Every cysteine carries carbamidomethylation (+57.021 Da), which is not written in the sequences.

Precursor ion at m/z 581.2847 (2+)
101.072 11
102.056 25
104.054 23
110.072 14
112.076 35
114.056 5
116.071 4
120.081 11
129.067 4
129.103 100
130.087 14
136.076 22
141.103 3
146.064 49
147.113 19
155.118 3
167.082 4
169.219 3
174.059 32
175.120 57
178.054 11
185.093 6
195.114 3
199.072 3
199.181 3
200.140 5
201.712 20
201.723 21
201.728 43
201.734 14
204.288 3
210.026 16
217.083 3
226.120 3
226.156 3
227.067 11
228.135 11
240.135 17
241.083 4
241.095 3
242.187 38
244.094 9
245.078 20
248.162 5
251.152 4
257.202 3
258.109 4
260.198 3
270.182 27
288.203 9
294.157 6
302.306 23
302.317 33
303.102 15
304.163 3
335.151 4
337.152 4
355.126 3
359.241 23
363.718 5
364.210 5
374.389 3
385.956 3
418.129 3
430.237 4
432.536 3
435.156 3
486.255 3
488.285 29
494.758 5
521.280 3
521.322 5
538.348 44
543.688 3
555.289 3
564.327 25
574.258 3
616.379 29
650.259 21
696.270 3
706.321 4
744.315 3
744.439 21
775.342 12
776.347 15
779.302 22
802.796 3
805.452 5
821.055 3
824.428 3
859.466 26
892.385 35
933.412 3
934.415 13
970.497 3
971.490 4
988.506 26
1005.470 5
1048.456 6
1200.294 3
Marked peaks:
m/z 175.120: y1
m/z 288.203: y2
m/z 359.241: y3
m/z 488.285: y4
m/z 616.379: y5
m/z 744.439: y6
m/z 859.466: y7
m/z 430.237: y7 2+
m/z 988.506: y8
m/z 494.758: y8 2+
m/z 174.059: b1
m/z 303.102: b2
m/z 418.129: b3
m/z 363.718: y6-H2O 2+
m/z 364.210: y6-NH3 2+
m/z 970.497: y8-H2O
m/z 971.490: y8-NH3
m/z 146.064: a1
m/z 101.072: Imm-Q
m/z 102.056: Imm-E
m/z 104.054: Imm-M
Match: (ac)-MEDQKEALR
P(correct): 99%
Molecular formula: C47H80N14O18S
Theoretical neutral mass: 1160.5496 Da
Precursor mass error: +4.5 ppm
Bond coverage: 8 of 8
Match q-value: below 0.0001
Species: Bos taurus
Order not shown by the fragments: none

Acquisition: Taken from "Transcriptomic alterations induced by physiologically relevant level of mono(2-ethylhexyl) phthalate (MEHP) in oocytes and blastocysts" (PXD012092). Biological source: Bos taurus. Sample conditions: material: in vitro matured oocytes (pool of 200). Digestion was done with trypsin. The instrument used was Q Exactive.